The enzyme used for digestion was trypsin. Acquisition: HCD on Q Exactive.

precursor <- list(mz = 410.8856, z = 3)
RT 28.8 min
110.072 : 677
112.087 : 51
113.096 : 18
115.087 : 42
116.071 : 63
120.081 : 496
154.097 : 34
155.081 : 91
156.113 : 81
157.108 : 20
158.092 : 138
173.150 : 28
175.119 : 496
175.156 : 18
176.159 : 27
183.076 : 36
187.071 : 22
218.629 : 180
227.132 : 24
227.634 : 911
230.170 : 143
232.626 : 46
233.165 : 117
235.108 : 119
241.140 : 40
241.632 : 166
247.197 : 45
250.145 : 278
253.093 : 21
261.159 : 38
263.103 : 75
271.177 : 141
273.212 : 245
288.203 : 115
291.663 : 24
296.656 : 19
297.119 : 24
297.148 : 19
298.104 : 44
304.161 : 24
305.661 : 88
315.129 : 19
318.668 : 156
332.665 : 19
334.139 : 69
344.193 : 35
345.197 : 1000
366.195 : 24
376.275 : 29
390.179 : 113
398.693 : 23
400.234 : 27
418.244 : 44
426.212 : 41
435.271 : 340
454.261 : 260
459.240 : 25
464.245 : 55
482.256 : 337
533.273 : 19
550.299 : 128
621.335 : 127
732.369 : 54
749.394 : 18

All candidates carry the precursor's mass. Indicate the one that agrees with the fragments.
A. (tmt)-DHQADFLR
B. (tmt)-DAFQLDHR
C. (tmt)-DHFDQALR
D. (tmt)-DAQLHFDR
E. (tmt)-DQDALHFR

A fits best. Matched b and y ions per candidate: 11 for A, 2 for B, 6 for C, 2 for D and 3 for E.

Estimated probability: 0.99
Ion assignments: 175.12 is y1 +R | 288.20 is y2 +L | 435.27 is y3 +F | 550.30 is y4 +D | 621.34 is y5 +A | 749.39 is y6 +Q | 345.20 is b1 +(tmt)-D | 482.26 is b2 +H | 241.63 is b2²⁺ | 305.66 is b3²⁺ +Q | 398.69 is b5²⁺ +AD | 157.11 is y1-H2O | 158.09 is y1-NH3 | 271.18 is y2-NH3 | 418.24 is y3-NH3 | 533.27 is y4-NH3 | 732.37 is y6-NH3 | 366.20 is y6-H2O²⁺ | 464.25 is b2-H2O | 232.63 is b2-H2O²⁺ | 296.66 is b3-H2O²⁺ | 297.15 is b3-NH3²⁺ | 332.67 is b4-NH3²⁺ | 390.18 is b5-NH3²⁺ | 454.26 is a2 | 187.07 is internal-AD | 233.17 is internal-FL-CO | 235.11 is internal-DF-CO | 261.16 is internal-FL | 263.10 is internal-DF | 315.13 is internal-QAD | 334.14 is internal-ADF | 110.07 is imm(H) | 112.09 is imm(R-NH3) | 120.08 is imm(F) | 230.17 is cleaved tag